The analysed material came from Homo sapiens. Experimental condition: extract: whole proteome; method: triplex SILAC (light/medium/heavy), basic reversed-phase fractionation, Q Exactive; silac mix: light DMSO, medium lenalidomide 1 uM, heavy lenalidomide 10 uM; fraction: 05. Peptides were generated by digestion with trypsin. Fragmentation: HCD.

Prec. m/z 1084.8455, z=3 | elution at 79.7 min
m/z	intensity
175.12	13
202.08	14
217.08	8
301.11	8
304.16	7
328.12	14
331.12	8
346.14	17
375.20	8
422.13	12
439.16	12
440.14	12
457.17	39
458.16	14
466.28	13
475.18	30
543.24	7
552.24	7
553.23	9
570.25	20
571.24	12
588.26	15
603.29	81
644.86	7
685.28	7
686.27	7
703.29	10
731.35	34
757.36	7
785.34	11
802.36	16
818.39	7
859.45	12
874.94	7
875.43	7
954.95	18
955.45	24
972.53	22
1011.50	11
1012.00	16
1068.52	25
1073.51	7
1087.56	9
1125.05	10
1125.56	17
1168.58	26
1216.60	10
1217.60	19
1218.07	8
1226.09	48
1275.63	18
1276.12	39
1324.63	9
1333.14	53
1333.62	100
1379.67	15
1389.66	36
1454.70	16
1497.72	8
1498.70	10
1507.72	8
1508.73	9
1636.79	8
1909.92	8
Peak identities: 175.12: y1 +R, 304.16: y2 +E, 375.20: y3 +A, 603.29: y5 +PM, 731.35: y6 +Q, 859.45: y7 +K, 972.53: y8 +L, 1087.56: y9 +D, 1216.60: y10 +E, 1379.67: y11 +Y, 1507.72: y12 +Q, 818.39: y13^2 +Q, 874.94: y14^2 +L, 954.95: y15^2 +C(+57.02), 1011.50: y16^2 +L, 1068.52: y17^2 +N, 1125.05: y18^2 +L, 1168.58: y19^2 +S, 1226.09: y20^2 +D, 1275.63: y21^2 +V, 1333.14: y22^2 +D, 1389.66: y23^2 +I, 1497.72: y25^2 +SE, 346.14: b4, 475.18: b5 +E, 588.26: b6 +I, 703.29: b7 +D, 802.36: b8 +V, 1324.63: y22-17^2, 328.12: b4-18, 457.17: b5-18, 458.16: b5-17, 570.25: b6-18, 571.24: b6-17, 685.28: b7-18, 686.27: b7-17, 785.34: b8-17, 202.08: internal SN, 217.08: internal SE, 331.12: internal NSE, 955.45: y15^2+i, 1012.00: y16^2+i, 1125.56: y18^2+i, 1276.12: y21^2+i, 1508.73: y12+i
Putative IDs:
1. GSNSEIDVDSLNLC(+57.02)LQQYEDLKQPMAER	99%
Chemical formula: C135H218N38O51S2
Theoretical neutral mass: 3251.5075 Da
Precursor error: +2.2 ppm
Source protein: Microtubule-actin cross-linking factor 1, isoforms 1/2/3/4/5 (MACF1, Q9UPN3)
Taxon: Homo sapiens
Precursor neutral mass: 3251.515 Da
Residues the ladder does not order: G1-N3, P24-M25